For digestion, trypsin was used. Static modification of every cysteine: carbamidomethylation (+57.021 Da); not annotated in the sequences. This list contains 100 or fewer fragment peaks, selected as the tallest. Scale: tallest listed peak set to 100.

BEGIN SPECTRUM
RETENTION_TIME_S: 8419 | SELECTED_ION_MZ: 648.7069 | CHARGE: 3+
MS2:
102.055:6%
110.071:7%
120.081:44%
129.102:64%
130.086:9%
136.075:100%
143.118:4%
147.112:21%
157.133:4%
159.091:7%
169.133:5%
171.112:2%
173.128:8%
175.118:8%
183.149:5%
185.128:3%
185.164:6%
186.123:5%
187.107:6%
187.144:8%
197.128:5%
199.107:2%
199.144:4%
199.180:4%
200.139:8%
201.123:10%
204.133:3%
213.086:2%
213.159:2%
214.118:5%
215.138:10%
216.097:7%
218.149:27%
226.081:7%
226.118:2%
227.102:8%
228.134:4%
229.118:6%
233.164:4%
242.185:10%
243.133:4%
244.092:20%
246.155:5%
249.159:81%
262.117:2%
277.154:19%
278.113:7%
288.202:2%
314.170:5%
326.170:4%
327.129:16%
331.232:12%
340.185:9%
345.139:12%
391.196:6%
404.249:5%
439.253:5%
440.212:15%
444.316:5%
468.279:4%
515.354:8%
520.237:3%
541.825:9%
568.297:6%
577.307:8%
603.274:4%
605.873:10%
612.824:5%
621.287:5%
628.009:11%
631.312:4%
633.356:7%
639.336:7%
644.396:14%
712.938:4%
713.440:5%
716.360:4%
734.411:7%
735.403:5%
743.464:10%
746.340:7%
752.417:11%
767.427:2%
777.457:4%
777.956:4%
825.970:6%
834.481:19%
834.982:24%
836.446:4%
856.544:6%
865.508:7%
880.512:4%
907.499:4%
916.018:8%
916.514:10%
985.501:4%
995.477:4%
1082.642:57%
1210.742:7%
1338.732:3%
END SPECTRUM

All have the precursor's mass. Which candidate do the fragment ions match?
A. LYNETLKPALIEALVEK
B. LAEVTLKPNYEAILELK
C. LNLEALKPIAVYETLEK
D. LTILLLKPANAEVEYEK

Choose A, LYNETLKPALIEALVEK.

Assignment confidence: almost certain, 99%
Assigned peaks: 136.075 Imm-Y | 249.159 a2+ | 129.102 y1-H2O+ | 1082.642 y10+ | 834.982 b15++ | 147.112 y1+ | 834.481 y15++ | 277.154 b2+ | 327.129 int NET-H2O | 345.139 int NET | 605.873 y11++ | 916.514 y16++ isotope | 541.825 y10++ | 130.086 y1-NH3+ | 916.018 y16++ | 1210.742 y11+ | 825.970 b15-H2O++ | 102.055 Imm-E | 391.196 b3+ | 314.170 int IEA | 713.440 y13++ isotope | 621.287 b5+ | 712.938 y13++ | 777.956 y14++ isotope | 907.499 y16-NH3++ | 603.274 b5-H2O+ | 716.360 b6-H2O+ | 777.457 y14++ | 520.237 b4+